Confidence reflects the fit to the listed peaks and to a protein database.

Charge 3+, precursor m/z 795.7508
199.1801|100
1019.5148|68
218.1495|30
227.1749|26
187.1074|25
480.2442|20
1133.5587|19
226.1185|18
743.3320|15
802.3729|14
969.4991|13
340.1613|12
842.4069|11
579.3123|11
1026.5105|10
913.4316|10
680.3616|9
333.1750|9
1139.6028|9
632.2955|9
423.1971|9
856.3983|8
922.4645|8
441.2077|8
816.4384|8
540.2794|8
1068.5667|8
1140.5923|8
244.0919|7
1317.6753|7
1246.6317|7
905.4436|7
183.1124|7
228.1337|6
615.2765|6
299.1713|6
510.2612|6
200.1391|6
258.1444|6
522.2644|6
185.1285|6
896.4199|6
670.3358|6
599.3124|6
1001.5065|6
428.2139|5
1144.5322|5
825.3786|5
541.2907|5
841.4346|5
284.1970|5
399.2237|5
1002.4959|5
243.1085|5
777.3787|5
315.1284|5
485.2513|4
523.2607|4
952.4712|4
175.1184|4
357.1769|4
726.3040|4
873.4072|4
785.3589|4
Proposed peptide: LIGDAAK[Carboxymethyl]NQVALNPQNTVFDAK
Confidence: likely, 70%
Marked peaks:
199.1801|100 = a2
1019.5148|68 = y9
218.1495|30 = y2
227.1749|26 = b2
187.1074|25 = n/a
480.2442|20 = y4
1133.5587|19 = y10
226.1185|18 = int. PQ
743.3320|15 = n/a
802.3729|14 = n/a
969.4991|13 = b9
340.1613|12 = int. NPQ
842.4069|11 = n/a
579.3123|11 = y5
1026.5105|10 = n/a
913.4316|10 = n/a
680.3616|9 = y6
333.1750|9 = y3
1139.6028|9 = b11
632.2955|9 = n/a
423.1971|9 = n/a
856.3983|8 = n/a
922.4645|8 = y8
441.2077|8 = int. PQNT
816.4384|8 = n/a
540.2794|8 = int. PQNTV
1068.5667|8 = b10
1140.5923|8 = n/a
244.0919|7 = int. GDA
1317.6753|7 = y12
1246.6317|7 = y11
905.4436|7 = y8-NH3
183.1124|7 = n/a
228.1337|6 = int. QV
615.2765|6 = n/a
299.1713|6 = int. QVA
510.2612|6 = y9++
200.1391|6 = y2-H2O
258.1444|6 = int. AK[Carboxymethyl]
522.2644|6 = n/a
185.1285|6 = int. AL
896.4199|6 = n/a
670.3358|6 = n/a
599.3124|6 = n/a
1001.5065|6 = y9-H2O
428.2139|5 = n/a
1144.5322|5 = n/a
825.3786|5 = n/a
541.2907|5 = b6
841.4346|5 = b8
284.1970|5 = b3
399.2237|5 = b4
1002.4959|5 = y9-NH3
243.1085|5 = int. NQ
777.3787|5 = y7-NH3
315.1284|5 = int. GDAA
485.2513|4 = b9++
523.2607|4 = n/a
952.4712|4 = b9-NH3
175.1184|4 = n/a
357.1769|4 = int. IGDA
726.3040|4 = n/a
873.4072|4 = n/a
785.3589|4 = n/a

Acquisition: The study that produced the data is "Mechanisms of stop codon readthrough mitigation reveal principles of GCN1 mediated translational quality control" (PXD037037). Organisms in this study: Caenorhabditis elegans and Homo sapiens. Digested with trypsin. For these measurements the instrument was Q Exactive HF and fragmentation was done by HCD.